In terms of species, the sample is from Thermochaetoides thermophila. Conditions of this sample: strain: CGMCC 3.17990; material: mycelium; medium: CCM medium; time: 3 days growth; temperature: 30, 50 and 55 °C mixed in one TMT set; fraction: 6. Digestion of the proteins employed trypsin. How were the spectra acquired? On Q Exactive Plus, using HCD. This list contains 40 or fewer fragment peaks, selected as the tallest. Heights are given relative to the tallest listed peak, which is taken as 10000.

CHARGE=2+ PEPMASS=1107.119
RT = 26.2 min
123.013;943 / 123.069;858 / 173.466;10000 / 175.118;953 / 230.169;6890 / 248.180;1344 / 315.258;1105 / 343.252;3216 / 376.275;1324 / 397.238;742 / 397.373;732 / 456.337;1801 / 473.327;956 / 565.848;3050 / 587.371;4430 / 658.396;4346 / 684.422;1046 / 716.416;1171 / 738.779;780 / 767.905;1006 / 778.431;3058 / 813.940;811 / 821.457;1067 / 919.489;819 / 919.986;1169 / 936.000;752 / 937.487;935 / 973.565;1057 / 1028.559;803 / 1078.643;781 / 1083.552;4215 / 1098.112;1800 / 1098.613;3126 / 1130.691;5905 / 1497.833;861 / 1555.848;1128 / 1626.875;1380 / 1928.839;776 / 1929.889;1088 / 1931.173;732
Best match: [+229.1629]-LISDYFN[+0.9840]GK[+229.1629]EPNK[+229.1629]
Assignment confidence: confident, 99%
Chemical formula: C93[13C]12H164N19[15N]3O29
Calculated monoisotopic mass: 2212.2348 Da
Bonds covered: 8 of 12
Protein match: Heat shock protein 70-like protein (CTHT_0007430, G0RYP6)
Residues: 347-359
Protein's organism: Chaetomium thermophilum
Precursor neutral mass: 2212.223 Da
Residues the ladder does not order: S3-D4, F6-N7, G8-K9, P11-N12
Peak assignments: {"y1 +K[+229.1629]": 376.28, "y3 +PN": 587.37, "y4 +E": 716.42, "y6 +GK[+229.1629]": 1130.69, "y6²⁺": 565.85, "y9 +YFN[+0.9840]": 1555.85, "y9²⁺": 778.43, "y12²⁺ +ISD": 936.00, "b1 +[+229.1629]-L": 343.25, "b2 +I": 456.34, "b4 +SD": 658.40, "b5 +Y": 821.46, "b7 +FN[+0.9840]": 1083.55, "b9 +GK[+229.1629]": 1497.83, "b10 +E": 1626.88, "b10²⁺": 813.94, "b12²⁺ +PN": 919.49, "a1": 315.26, "precursor-H2O²⁺": 1098.11, "precursor-NH3²⁺": 1098.61, "tag ion": 230.17, "b12²⁺ iso1": 919.99}